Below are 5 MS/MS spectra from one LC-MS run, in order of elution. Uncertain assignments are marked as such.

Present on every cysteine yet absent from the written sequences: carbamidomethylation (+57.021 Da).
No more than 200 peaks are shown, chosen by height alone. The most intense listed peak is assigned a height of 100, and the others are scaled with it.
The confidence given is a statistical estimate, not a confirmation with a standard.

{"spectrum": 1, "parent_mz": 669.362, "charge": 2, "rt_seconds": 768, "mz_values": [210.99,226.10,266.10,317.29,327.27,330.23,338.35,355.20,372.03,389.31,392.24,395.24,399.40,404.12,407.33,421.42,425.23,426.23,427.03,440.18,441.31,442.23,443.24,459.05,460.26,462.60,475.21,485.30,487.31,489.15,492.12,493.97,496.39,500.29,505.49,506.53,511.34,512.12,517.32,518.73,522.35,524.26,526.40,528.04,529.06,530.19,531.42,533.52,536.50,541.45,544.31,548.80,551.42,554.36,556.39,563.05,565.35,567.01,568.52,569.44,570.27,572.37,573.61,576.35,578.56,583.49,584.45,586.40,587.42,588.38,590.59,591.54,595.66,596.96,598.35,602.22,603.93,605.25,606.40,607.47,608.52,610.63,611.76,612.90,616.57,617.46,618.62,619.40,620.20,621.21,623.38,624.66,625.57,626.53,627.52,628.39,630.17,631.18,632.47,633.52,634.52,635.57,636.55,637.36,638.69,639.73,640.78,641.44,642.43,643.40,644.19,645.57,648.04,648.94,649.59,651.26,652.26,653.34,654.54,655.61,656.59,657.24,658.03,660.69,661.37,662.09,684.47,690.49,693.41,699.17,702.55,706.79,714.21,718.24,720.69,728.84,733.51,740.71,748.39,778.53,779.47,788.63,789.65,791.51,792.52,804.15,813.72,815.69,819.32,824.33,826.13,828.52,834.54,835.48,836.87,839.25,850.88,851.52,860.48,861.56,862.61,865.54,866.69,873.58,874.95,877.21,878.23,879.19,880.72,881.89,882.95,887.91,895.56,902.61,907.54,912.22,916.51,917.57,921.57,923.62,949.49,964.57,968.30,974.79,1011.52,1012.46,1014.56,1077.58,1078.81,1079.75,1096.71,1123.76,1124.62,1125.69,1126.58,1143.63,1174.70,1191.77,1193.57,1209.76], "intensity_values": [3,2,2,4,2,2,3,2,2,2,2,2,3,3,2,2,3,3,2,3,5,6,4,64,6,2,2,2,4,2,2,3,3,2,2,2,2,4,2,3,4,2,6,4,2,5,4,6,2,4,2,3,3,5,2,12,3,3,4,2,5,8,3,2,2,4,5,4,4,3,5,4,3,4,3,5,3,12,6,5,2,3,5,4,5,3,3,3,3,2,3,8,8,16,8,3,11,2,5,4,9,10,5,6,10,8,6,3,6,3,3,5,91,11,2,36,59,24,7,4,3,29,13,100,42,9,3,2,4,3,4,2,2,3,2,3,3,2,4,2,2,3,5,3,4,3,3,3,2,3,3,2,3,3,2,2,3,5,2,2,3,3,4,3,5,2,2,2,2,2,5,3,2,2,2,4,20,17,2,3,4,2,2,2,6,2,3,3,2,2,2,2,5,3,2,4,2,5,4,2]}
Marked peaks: nothing assigned
First choice: unassigned

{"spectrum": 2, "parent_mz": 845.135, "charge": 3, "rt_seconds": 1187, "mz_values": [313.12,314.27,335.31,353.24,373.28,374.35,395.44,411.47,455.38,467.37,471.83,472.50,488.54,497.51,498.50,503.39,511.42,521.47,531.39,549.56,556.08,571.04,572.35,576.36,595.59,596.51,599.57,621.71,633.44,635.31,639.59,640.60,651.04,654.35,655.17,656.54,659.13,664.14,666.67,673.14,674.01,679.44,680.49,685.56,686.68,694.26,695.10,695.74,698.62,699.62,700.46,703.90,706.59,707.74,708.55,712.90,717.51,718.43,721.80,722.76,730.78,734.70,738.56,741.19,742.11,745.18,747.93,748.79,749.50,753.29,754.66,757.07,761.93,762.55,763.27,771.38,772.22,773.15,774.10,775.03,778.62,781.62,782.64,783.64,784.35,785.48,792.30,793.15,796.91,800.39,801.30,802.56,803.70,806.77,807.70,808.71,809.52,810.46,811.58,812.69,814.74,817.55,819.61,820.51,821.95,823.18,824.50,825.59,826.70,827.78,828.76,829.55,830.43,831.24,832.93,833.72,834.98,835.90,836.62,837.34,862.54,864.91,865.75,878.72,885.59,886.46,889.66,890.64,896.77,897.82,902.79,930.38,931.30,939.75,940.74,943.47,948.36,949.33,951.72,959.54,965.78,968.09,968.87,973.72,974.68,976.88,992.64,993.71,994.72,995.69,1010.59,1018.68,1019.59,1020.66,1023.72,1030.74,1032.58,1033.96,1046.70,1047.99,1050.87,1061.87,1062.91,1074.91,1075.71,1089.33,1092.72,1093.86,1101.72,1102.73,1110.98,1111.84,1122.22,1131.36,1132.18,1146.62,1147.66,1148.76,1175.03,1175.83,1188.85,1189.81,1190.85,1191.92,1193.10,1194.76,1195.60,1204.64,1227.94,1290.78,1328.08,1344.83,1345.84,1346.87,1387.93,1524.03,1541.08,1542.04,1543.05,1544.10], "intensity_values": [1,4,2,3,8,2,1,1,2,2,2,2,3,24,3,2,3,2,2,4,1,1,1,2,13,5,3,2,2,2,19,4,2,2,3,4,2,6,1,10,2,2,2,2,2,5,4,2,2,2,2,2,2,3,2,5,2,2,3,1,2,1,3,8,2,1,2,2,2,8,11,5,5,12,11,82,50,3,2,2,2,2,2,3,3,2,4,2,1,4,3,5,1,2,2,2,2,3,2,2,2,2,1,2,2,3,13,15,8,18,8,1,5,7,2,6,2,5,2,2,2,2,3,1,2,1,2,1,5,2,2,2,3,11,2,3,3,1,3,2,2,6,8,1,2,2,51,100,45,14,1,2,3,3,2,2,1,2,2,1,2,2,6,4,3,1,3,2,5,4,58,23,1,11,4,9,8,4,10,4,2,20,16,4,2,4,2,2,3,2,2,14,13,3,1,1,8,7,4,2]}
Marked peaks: y6 639.59 | y7 738.56 | y8 825.59 | y10 993.71 | y11 1092.72 | y12 1189.81 | y12^2 595.59 | y13 1290.78 | y20^2 939.75 | y22^2 1018.68 | y24^2 1110.98 | y24^3 741.19 | y26^2 1175.03 | b4 314.27 | b8 656.54 | b10 824.50 | b12 992.64 | b14 1146.62 | b16 1344.83 | b16^2 673.14 | b18^2 or y16^2 771.38 | y6 M+1 640.60 | y8 M+1 826.70 | y10 M+1 994.72 | y11 M+1 1093.86 | y12 M+1 1190.85 | b16 M+1 1345.84
First choice: GKGAPSTGPAPAPGPTPVPASVPRPAAK
Estimated confidence: high
Mods: none | Order not fixed by the main ion series: G1-K2, G3-A4, P5-S6, T7-G8, P9-A10, P11-A12, P13-G14, P19-A20, P23-K28

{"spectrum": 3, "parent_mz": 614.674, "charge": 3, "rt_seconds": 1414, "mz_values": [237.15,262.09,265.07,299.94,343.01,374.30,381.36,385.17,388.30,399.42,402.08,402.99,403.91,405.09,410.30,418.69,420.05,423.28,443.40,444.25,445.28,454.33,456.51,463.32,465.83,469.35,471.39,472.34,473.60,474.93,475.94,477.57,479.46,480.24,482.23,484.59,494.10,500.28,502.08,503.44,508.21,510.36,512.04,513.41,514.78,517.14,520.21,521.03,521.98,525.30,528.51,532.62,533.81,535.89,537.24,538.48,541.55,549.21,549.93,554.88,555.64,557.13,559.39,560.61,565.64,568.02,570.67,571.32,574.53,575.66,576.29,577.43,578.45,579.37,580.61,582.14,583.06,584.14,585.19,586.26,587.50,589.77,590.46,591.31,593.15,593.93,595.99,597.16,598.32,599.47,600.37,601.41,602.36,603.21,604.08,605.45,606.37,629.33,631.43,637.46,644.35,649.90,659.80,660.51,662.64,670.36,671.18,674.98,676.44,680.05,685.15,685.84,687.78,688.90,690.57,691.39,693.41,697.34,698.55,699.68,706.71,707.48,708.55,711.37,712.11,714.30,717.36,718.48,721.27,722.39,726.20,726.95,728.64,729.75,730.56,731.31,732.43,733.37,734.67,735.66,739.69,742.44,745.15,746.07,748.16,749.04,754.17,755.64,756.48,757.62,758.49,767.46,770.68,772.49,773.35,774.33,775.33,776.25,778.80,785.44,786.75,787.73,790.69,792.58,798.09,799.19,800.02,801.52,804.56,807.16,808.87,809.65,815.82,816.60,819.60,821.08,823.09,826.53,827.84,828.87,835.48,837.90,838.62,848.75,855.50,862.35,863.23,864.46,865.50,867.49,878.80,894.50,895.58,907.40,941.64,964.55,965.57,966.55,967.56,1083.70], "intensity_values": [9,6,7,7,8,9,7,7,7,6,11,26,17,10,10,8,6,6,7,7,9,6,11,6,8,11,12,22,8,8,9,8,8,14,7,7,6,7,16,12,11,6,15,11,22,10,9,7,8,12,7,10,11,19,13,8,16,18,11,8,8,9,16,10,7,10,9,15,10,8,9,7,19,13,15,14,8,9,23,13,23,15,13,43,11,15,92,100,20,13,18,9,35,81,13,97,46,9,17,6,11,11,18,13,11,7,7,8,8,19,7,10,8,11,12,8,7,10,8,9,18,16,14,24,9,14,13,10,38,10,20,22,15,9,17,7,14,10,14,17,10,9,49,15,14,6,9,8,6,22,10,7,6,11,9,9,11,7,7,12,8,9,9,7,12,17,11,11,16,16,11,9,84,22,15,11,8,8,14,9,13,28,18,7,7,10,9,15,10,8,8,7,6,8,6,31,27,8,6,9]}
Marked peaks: nothing assigned
First choice: unknown

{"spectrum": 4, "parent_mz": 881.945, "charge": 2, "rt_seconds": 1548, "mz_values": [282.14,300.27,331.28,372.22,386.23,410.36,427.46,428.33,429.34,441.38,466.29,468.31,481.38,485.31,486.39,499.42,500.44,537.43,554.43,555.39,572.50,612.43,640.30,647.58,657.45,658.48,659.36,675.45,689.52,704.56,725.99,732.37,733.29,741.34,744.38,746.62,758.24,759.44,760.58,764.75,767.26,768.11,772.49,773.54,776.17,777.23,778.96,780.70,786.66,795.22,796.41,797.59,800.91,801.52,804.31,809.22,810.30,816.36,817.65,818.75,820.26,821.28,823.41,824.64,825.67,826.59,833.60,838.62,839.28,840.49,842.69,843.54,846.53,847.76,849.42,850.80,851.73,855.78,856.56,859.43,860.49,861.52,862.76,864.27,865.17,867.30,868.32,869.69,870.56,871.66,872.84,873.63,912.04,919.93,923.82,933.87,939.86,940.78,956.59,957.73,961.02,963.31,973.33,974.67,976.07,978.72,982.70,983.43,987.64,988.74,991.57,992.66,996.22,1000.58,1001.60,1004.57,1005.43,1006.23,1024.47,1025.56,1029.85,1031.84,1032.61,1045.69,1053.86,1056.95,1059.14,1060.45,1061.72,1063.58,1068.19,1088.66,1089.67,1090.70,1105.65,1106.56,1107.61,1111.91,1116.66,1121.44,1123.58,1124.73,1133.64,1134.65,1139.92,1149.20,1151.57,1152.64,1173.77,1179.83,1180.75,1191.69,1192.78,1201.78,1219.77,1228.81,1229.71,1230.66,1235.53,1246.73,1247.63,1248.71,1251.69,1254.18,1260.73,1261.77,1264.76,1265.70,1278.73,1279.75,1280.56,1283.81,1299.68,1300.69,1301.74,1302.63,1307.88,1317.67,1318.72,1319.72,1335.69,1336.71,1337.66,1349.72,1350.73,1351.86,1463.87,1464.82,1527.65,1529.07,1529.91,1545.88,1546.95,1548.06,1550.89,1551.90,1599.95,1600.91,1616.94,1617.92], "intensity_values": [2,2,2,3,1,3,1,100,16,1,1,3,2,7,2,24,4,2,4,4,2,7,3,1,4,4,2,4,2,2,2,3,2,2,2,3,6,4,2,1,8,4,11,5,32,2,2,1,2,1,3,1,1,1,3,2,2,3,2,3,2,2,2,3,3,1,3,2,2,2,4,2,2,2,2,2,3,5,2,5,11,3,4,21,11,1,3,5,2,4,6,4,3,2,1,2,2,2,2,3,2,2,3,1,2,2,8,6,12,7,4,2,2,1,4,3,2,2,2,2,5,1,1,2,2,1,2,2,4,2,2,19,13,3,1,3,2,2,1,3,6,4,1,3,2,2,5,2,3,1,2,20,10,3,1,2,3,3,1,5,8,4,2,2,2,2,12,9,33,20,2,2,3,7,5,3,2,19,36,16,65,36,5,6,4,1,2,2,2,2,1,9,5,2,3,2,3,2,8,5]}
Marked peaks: y4 572.50 | y8 991.57 | y9 1088.66 | b5 675.45 | b6 772.49 | b10 1191.69 | y4-H2O 554.43 | y4-NH3 555.39 | y7-NH3 860.49 | y11-H2O 1283.81 | y13-H2O 1616.94 | b5-H2O 657.45 | b5-NH3 658.48 | b5-NH3 M+1 659.36 | b6 M+1 773.54 | y7-NH3 M+1 861.52 | y8 M+1 992.66 | y9 M+1 1089.67 | b10 M+1 1192.78
First choice: QFWNVPNAM[+15.9949]SQLRR
Estimated confidence: fairly high
Mods: oxidation on M9 | Order not fixed by the main ion series: Q1-V5, N7-S10, Q11-R14

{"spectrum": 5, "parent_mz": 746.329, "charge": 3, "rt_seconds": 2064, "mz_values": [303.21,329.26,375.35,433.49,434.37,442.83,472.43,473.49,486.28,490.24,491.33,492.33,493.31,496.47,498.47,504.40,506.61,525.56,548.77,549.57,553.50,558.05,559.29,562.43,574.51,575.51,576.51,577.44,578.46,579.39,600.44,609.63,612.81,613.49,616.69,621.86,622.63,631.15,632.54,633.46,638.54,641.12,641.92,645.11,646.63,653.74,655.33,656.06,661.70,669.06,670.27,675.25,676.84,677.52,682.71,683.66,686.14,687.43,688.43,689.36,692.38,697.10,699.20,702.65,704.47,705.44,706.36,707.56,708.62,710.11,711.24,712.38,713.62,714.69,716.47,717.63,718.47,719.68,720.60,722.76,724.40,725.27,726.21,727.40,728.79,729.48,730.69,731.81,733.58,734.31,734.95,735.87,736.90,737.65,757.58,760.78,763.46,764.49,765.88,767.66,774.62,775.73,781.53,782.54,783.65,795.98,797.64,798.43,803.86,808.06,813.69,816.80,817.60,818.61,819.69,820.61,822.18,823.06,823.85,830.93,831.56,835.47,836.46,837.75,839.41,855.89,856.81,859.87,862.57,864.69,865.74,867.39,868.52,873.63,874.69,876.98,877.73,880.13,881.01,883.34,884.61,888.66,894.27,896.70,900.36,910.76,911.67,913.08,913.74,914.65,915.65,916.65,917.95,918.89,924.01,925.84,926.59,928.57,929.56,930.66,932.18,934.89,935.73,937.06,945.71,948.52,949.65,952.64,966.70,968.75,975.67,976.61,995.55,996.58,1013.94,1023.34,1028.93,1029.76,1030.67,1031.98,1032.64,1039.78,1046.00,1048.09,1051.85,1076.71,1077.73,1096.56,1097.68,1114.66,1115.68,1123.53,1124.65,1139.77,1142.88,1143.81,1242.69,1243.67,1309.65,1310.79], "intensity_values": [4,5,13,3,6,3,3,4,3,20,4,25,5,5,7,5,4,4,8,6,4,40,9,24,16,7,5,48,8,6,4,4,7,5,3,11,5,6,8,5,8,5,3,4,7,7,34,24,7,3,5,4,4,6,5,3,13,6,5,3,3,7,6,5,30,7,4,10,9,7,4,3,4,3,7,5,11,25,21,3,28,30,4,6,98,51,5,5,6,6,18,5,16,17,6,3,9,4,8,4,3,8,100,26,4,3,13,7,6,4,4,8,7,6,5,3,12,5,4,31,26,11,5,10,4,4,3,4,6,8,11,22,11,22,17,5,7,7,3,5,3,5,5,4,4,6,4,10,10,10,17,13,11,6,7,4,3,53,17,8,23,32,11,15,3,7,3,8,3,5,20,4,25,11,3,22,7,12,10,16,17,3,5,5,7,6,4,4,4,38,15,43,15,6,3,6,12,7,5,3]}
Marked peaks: y3 375.35 | y4 490.24 | y5 577.44 | y6 724.40 | y7 781.53 | y8 928.57 | y9 1114.66 | y9^2 558.05 | y10 1242.69 | y10^2 621.86 | y11^2 686.14 | y14^2 873.63 | b3 329.26 | b4 492.33 | b6 704.47 | b7 867.39 | b8 995.55 | b9 1123.53 | b9^2 562.43 | b10 1309.65 | b10^2 655.33 | b11^2 728.79 | b13^2 830.93 | b15^2 932.18 | b16^2 975.67 | y7-H2O 763.46 | b13-H2O^2 822.18 | b17^2 or y17-H2O^2 1031.98 | y4 M+1 491.33 | b4 M+1 493.31 | y5 M+1 578.46 | b6 M+1 705.44 | y7 M+1 782.54 | b7 M+1 868.52 | y8 M+1 929.56 | b8 M+1 996.58 | y9 M+1 1115.68 | b9 M+1 1124.65 | y10 M+1 1243.67 | b10 M+1 1310.79
First choice: RGDYPDYQQWM[+15.9949]GFSDSIR
Estimated confidence: high
Mods: oxidation on M11 | Order not fixed by the main ion series: R1-D3, P5-D6, I17-R18

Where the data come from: The sample was obtained from Mus musculus. Retinas lysed in 8 M urea/ammonium bicarbonate, reduced, alkylated, trypsin digested, C18 desalted; nanoLC (BioZen Peptide XB-C18) with positive ESI on LTQ Orbitrap Velos Pro, data-dependent CID MS/MS, label-free quantification. Proteins were digested with trypsin. MS used: LTQ Orbitrap Velos. Fragment m/z values are accurate only to about 0.5.